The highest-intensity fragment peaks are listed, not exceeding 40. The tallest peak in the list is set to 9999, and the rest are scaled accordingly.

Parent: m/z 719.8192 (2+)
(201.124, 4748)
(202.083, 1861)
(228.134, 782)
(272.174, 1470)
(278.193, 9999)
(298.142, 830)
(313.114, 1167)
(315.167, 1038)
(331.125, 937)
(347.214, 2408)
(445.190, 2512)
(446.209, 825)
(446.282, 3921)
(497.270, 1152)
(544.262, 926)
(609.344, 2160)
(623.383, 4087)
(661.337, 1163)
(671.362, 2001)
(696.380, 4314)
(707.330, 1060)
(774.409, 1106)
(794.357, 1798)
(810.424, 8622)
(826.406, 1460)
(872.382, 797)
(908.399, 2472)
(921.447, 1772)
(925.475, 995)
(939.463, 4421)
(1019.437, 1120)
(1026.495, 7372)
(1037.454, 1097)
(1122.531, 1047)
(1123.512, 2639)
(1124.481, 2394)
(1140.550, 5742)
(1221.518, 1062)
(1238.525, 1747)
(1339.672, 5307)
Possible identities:
1. SLNSENSYVS(ph)PR(+6) (99%)
Molecular formula: C50[13C]6H90N17O25P
Monoisotopic mass: 1437.6233 Da
Mass error: +0.4 ppm
Matched intensity: 74%
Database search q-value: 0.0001
Neutral mass: 1437.624 Da
Order not fixed by the main ion series: S1-L2, P11-R12
Peak assignments:
201.124  b2
202.083  internal NS
228.134  internal LN
278.193  y2
298.142  b3-NH3
313.114  internal NSE-H2O
315.167  b3
331.125  internal NSE
347.214  y3-H3PO4
445.190  y3
446.282  y4-H3PO4
544.262  y4
609.344  y5-H3PO4
696.380  y6-H3PO4
707.330  y5
794.357  y6
810.424  y7-H3PO4
908.399  y7
939.463  y8-H3PO4
1019.437  y8-H2O
1026.495  y9-H3PO4
1037.454  y8
1124.481  y9
1140.550  y10-H3PO4
1238.525  y10

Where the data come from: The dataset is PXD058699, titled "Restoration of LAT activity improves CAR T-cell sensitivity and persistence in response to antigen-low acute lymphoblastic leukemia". The sample was taken from Homo sapiens. Enzymatic digestion was performed using trypsin. The experiment used Q Exactive HF-X as its mass spectrometer. Fragments with a clear isotope pattern were recalculated as singly charged ions.